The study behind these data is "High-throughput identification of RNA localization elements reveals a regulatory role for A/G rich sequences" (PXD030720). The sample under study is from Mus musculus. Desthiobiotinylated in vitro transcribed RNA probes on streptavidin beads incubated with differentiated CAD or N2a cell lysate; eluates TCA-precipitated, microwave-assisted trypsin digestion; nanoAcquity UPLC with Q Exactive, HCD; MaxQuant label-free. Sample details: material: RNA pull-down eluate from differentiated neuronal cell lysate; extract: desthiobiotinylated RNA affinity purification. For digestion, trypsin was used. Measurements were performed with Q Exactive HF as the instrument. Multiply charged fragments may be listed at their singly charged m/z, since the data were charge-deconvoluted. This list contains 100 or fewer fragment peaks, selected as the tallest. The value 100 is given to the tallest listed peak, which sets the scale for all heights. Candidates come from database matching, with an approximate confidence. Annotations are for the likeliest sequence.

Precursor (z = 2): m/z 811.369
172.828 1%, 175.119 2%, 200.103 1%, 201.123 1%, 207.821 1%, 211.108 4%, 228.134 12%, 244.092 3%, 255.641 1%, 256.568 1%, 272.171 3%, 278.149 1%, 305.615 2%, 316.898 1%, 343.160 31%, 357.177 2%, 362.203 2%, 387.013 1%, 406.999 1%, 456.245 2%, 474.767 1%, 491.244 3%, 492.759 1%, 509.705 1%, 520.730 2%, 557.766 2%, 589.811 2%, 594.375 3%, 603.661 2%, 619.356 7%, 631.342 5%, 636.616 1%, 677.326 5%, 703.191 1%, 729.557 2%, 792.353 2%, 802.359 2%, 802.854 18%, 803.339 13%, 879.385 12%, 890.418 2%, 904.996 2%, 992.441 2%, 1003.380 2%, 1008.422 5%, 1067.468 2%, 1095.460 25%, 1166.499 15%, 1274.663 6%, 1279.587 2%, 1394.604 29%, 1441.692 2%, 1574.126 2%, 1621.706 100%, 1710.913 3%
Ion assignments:
211.108 b2-17
228.134 b2
244.092 internal QD
343.160 b3
357.177 internal QDL
362.203 y3
456.245 b4
491.244 y4
677.326 y5
792.353 y6
802.359 parent-18(2+)
802.854 parent-17(2+)
879.385 y7
1008.422 y8
1095.460 y9
1166.499 y10
1279.587 y11
1394.604 y12
Suggested sequence: VQDLASESDWESQK [firm]
Theoretical neutral mass: 1620.7267 Da
Cleavages seen: 10 of 13
Organism: Mus musculus
Neutral mass: 1620.723 Da